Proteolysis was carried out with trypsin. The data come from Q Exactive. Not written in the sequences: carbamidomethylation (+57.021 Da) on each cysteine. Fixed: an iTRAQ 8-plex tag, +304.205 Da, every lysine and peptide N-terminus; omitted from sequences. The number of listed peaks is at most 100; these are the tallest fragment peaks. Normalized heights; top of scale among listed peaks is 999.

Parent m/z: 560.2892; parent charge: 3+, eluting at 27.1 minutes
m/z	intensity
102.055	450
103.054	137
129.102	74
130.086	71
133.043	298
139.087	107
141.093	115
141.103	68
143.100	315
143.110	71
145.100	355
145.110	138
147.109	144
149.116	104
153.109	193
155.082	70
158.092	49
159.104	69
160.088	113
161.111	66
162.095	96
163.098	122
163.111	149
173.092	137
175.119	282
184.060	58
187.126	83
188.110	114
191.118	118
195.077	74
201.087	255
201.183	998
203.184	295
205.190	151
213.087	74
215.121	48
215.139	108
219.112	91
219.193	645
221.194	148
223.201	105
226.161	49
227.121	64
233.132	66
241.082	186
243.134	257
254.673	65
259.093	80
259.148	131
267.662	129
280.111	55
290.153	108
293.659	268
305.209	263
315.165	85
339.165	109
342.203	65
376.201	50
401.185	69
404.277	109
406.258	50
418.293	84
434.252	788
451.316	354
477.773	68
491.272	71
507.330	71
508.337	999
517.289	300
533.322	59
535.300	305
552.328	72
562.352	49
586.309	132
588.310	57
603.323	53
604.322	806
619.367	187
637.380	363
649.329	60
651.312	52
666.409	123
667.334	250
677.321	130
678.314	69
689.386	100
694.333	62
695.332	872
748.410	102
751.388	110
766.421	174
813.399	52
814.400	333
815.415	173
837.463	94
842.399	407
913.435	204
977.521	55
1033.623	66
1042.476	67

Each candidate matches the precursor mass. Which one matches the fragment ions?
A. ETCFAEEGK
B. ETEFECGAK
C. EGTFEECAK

Choose A, ETCFAEEGK. For the b and y ions, the match counts are 13 for A, 4 for B and 4 for C.

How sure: 0.99
Peak assignments: 451.316 is y1 | 226.161 is y1++ | 508.337 is y2 | 254.673 is y2++ | 637.380 is y3 | 766.421 is y4 | 837.463 is y5 | 434.252 is b1 | 535.300 is b2 | 695.332 is b3 | 842.399 is b4 | 913.435 is b5 | 1042.476 is b6 | 619.367 is y3-H2O | 748.410 is y4-H2O | 517.289 is b2-H2O | 677.321 is b3-H2O | 406.258 is a1 | 667.334 is a3 | 814.400 is a4 | 102.055 is imm(E) | 133.043 is imm(C(cam)) | 305.209 is intact tag